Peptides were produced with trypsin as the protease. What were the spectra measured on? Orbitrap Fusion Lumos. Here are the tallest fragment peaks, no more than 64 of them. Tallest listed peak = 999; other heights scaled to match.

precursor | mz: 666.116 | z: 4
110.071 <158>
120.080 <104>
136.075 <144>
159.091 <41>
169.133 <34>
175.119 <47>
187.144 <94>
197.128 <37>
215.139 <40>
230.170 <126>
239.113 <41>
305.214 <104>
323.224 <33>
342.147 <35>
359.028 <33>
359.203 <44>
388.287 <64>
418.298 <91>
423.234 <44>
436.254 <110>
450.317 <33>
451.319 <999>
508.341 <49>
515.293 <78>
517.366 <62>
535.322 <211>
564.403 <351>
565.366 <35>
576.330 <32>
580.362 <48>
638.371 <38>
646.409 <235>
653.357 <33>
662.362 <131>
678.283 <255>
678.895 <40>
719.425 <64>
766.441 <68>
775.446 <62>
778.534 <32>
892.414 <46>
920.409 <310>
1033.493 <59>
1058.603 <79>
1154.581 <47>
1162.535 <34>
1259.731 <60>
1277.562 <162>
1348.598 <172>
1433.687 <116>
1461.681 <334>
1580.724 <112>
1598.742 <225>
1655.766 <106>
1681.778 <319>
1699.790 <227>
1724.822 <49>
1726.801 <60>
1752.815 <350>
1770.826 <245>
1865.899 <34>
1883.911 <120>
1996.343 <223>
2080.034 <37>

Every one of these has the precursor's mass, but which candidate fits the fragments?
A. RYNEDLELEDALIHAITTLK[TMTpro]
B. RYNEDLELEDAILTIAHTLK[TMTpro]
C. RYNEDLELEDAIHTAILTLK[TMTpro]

The peptide is RYNEDLELEDAIHTAILTLK[TMTpro] (C). Matching b and y ions: 9 for A, 9 for B and 14 for C.

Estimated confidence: confident, 99%
Fragment matches:
451.319,y1
564.403,y2
778.534,y4
678.283,b5
920.409,b7
1033.493,b8
1162.535,b9
1277.562,b10
1348.598,b11
1461.681,b12
1598.742,b13
1699.790,b14
1770.826,b15
1883.911,b16
1580.724,b13-18
1681.778,b14-18
1752.815,b15-18
1865.899,b16-18
2080.034,b18-18
892.414,a7
1433.687,a12
187.144,internal-LT-28
197.128,internal-LT-18
215.139,internal-LT
239.113,internal-HT
423.234,internal-AIHT
110.071,immonium H
136.075,immonium Y
305.214,tag ion